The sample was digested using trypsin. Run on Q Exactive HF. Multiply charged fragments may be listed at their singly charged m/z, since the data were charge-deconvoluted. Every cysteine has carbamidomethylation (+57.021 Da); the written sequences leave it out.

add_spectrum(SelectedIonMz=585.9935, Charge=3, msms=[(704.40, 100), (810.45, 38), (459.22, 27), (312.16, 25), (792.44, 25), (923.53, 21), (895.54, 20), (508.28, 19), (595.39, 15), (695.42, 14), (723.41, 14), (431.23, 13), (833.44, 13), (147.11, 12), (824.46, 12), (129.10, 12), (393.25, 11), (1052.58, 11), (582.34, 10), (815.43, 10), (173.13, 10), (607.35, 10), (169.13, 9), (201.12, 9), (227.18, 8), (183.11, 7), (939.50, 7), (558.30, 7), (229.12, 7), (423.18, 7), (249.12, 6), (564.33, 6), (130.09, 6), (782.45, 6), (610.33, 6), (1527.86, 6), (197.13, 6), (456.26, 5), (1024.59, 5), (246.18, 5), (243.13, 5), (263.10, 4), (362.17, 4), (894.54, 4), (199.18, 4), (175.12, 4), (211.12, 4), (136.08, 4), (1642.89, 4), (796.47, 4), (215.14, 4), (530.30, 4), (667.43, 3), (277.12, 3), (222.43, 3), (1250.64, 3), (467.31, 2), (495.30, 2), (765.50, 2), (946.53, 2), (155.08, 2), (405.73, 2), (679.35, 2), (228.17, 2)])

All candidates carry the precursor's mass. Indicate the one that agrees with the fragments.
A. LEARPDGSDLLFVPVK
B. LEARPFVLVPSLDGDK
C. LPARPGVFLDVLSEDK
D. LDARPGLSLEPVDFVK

Answer: D

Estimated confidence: 99%
Fragment annotation: 147.11: y1 +K | 246.18: y2 +V | 393.25: y3 +F | 197.13: y3^2 | 508.28: y4 +D | 607.35: y5 +V | 704.40: y6 +P | 833.44: y7 +E | 946.53: y8 +L | 1527.86: y14 | 1642.89: y15 +D | 229.12: b2 +LD | 456.26: b4 +AR | 610.33: b6 +PG | 723.41: b7 +L | 810.45: b8 +S | 405.73: b8^2 | 923.53: b9 +L | 1052.58: b10 +E | 129.10: y1-18 | 130.09: y1-17 | 228.17: y2-18 | 815.43: y7-18 | 792.44: b8-18 | 201.12: a2 | 582.34: a6 | 695.42: a7 | 782.45: a8 | 895.54: a9 | 1024.59: a10 | 155.08: PG internal | 215.14: LE-28 internal | 243.13: LE internal | 263.10: DF internal | 312.16: PVD internal | 362.17: VDF internal | 459.22: PVDF internal | 558.30: PVDFV internal